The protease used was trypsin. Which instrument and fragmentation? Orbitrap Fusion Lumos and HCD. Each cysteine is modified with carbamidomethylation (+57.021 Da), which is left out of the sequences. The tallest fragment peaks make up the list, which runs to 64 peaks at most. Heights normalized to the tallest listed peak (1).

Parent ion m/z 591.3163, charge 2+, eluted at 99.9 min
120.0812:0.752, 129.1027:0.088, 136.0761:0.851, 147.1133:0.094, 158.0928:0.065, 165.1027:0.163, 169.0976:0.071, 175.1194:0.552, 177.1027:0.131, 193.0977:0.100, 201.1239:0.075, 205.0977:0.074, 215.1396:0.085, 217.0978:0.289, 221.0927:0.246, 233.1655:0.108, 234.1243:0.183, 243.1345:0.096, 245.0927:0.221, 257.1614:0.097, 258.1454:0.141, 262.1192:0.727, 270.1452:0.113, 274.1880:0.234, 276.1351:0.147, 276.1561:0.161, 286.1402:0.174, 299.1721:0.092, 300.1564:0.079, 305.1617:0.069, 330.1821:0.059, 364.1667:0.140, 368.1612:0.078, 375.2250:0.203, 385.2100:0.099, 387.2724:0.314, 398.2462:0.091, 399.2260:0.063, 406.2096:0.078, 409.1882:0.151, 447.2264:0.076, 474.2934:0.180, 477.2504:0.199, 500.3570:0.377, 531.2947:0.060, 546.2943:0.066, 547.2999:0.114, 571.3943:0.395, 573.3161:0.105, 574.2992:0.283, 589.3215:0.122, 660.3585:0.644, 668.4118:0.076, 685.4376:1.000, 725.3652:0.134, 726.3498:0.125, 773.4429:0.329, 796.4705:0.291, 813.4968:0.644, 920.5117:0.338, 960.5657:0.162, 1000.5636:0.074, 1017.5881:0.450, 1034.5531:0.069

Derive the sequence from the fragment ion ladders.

Precursor: m/z 591.3163; charge: 2+; neutral mass: 1180.618 Da.

y ladder as read from the C-terminus, with water plus a proton (19.018) as the base:
y1 147.1133: +128.0955 = K
y2 276.1561: +129.0428 = E
y3 375.2250: +99.0689 = V
y4 474.2934: +99.0684 = V
y5 589.3215: +115.0281 = D
y6 660.3585: +71.0370 = A
y7 773.4429: +113.0844 = L/I
y8 920.5117: +147.0688 = F
y9 1034.5531: +114.0414 = N
Between the last y ion and the whole peptide (MH+): 147.07 = F

b series, read from the N-terminus, starting from a proton (1.007):
b2 262.1192: +261.1119 = a gap, perhaps F + N
b3 409.1882: +147.0690 = F

The matching peptide is FNFIADVVEK; 1180.613 Da is its calculated mass. These steps cannot tell L from I.

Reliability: 99%
Peak assignments: F immonium at 120.0812, b2 at 262.1192, y6 at 660.3585, y8 at 920.5117, y7 at 773.4429, b2-17 at 245.0927, y3 at 375.2250, a2 at 234.1243, y4 at 474.2934, ADV internal at 286.1402, y2 at 276.1561, b3 at 409.1882, y2-18 at 258.1454, y5 at 589.3215, ADVV internal at 385.2100, y1 at 147.1133, y1-18 at 129.1027, IAD internal at 300.1564, FIAD internal at 447.2264, y9 at 1034.5531, IADV internal at 399.2260